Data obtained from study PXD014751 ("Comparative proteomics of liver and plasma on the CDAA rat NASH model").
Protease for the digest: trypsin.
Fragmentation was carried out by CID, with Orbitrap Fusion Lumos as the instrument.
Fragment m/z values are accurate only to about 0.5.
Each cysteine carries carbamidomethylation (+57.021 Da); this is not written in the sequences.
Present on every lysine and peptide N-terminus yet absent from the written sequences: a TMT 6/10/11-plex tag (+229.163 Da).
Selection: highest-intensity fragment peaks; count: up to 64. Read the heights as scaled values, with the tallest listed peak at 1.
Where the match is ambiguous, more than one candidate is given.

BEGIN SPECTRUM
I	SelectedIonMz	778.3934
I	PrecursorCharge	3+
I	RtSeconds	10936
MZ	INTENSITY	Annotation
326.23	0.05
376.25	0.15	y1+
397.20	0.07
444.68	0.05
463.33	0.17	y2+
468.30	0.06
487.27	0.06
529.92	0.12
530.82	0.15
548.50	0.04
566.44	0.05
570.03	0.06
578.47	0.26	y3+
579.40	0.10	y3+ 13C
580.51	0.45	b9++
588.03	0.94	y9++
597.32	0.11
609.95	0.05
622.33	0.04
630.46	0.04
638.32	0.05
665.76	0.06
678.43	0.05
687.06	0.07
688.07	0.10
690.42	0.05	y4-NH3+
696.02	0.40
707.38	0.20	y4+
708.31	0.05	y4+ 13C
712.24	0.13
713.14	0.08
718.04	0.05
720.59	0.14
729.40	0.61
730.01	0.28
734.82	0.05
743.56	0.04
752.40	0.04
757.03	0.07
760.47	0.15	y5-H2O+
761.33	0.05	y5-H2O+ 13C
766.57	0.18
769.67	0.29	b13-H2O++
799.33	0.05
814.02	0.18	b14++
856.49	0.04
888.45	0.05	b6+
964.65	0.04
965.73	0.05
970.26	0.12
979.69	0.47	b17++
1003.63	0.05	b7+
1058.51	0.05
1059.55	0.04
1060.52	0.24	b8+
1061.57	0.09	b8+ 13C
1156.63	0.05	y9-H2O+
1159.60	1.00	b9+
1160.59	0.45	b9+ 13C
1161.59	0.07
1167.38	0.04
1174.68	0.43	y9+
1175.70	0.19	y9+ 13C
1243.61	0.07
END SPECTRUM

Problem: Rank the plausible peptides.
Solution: SLDDDLDGVPLDAAEDSK
Confidence: 0.99